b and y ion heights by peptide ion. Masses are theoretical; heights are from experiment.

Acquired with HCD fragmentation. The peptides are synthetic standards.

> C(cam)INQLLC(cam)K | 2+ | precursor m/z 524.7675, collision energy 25
147.11   13% y1
274.12   32% b2
307.14   31% y2
331.19   1% y5++
388.16   8% b3
388.21   2% y6++
420.23   20% y3
444.75   1% y7++
516.22   5% b4
533.31   15% y4
629.31   9% b5
661.37   11% y5
742.39   4% b6
775.41   100% y6
888.50   5% y7
902.42   3% b7

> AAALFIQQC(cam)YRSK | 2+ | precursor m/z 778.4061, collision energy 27
143.08   8% b2
147.11   16% y1
214.12   50% b3
234.14   9% y2
327.20   40% b4
390.25   15% y3
474.27   49% b5
541.77   11% y8++
553.31   11% y4
587.36   18% b6
615.31   34% y9++
671.85   32% y10++
707.37   47% y11++
713.34   30% y5
715.41   5% b7
742.89   11% y12++
841.40   52% y6
843.47   5% b8
969.46   100% y7
1003.50   3% b9
1082.54   91% y8
1229.61   67% y9
1322.67   4% b11
1342.69   10% y10

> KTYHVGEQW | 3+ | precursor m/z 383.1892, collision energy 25
205.10   100% y1
265.64   19% b4++
315.17   7% b5++
408.21   68% b7++
472.24   29% b8++
530.27   70% b4
629.34   27% b5
686.36   8% b6
815.40   56% b7

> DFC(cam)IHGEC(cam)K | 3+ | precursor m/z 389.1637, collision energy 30
147.11   51% y1
263.10   4% b2
307.14   57% y2
315.64   100% y5++
372.18   44% y6++
436.19   8% y3
452.19   75% y7++
493.21   97% y4
525.73   10% y8++
630.27   91% y5
743.35   12% y6

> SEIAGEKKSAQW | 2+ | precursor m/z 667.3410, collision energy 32
205.10   10% y1
217.08   100% b2
330.17   44% b3
333.16   7% y2
401.20   10% b4
467.24   5% y8++
502.76   33% y9++
559.30   33% y10++
565.30   9% b11++
587.27   3% b6
619.32   17% y5
623.82   4% y11++
747.41   18% y6
843.46   5% b8
876.46   7% y7
930.49   4% b9
933.48   44% y8
1001.53   10% b10
1004.52   46% y9
1117.60   11% y10
1129.58   5% b11

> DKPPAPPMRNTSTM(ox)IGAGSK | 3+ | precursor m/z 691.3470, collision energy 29
147.11   16% y1
234.14   8% y2
244.13   19% b2
291.17   7% y3
341.18   8% b3
362.20   6% y4
419.22   12% y5
509.27   4% b5
532.31   5% y6
646.82   3% b12++
733.86   5% y14++
782.38   58% y15++
817.90   18% y16++
834.42   47% b8
866.43   100% y17++
867.42   23% y9
914.96   97% y18++

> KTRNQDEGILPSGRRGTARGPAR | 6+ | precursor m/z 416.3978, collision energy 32
172.11   1% y3++
175.12   8% y1
246.16   3% y2
250.65   1% b4++
314.19   1% y6++
314.68   1% b5++
343.21   2% y3
372.19   6% b6++
385.56   1% y11+++
393.22   3% y8++
400.23   5% y4
414.57   6% y12+++
436.71   1% b7++
446.92   100% y13+++
465.23   8% b8++
471.27   3% y9++
484.61   30% y14+++
518.28   1% b14+++
521.77   4% b9++
522.31   7% y15+++
541.32   19% y16+++
570.31   1% b15+++
584.33   4% y17+++
622.67   2% y18+++
623.00   1% b17+++
628.35   1% b5
669.88   1% y13++
743.38   1% b6
929.44   2% b8

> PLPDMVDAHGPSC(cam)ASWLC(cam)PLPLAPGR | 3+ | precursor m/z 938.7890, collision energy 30
175.12   5% y1
211.14   27% b2
305.69   10% y6++
329.19   27% y3
400.23   10% y4
490.77   11% y9++
610.37   64% y6
768.33   4% b15++
820.50   100% y8
861.37   4% b16++
980.53   66% y9
988.49   13% y18++
1024.00   13% y19++
1081.52   4% y20++
1093.62   22% y10
1302.61   51% y24++
1366.73   5% y12

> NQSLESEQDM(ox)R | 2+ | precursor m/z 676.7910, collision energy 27
175.12   4% y1
243.11   98% b2
322.15   19% y2
330.14   25% b3
391.16   2% y6++
437.18   12% y3
443.22   5% b4
455.68   1% y7++
512.22   1% y8++
555.74   1% y9++
565.24   18% y4
572.27   10% b5
619.77   5% y10++
694.28   18% y5
781.31   68% y6
788.34   1% b7
910.36   72% y7
916.40   1% b8
1023.44   38% y8
1031.43   2% b9
1110.47   100% y9

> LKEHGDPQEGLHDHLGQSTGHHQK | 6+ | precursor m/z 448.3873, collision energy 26
147.11   3% y1
206.62   5% y3++
242.19   1% b2
254.65   2% b4++
275.17   3% y2
340.67   21% b6++
345.50   1% b9+++
364.86   5% y10+++
402.20   6% b11+++
410.54   2% y11+++
412.23   6% y3
447.89   7% b12+++
448.88   100% y12+++
453.23   19% b8++
461.73   4% y8++
486.23   6% b13+++
490.24   25% y9++
494.57   14% y13+++
517.75   6% b9++
531.92   27% b14+++
532.27   17% y14+++
546.26   9% b10++
546.78   6% y10++
551.27   14% y15+++
569.61   4% b15+++
588.62   6% b16+++
594.29   13% y16+++
606.31   4% y5
615.31   4% y11++
631.31   6% b17+++
669.32   3% y18+++
680.34   9% b6
707.36   2% y6
728.84   3% b13++
794.39   4% y7

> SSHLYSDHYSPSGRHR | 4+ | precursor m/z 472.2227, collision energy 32
175.07   9% b2
175.12   56% y1
312.13   26% b3
355.20   16% y6++
364.16   20% b9+++
366.18   43% y9+++
398.71   51% y7++
404.53   12% y10+++
425.21   12% b4
433.54   14% y11+++
464.20   17% b8++
480.24   100% y8++
487.89   49% y12+++
525.59   54% y13+++
548.77   30% y9++
571.27   42% y14+++
588.28   12% b5
606.29   10% y10++
649.80   40% y11++
731.33   24% y12++
790.34   13% b7

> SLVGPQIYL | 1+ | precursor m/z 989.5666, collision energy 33
201.12   100% b2
295.17   32% y2
300.19   26% b3
357.21   51% b4
408.25   15% y3
454.27   8% b5
536.31   23% y4
582.32   82% b6
633.36   90% y5
690.38   15% y6
695.41   48% b7
789.45   11% y7
858.47   6% b8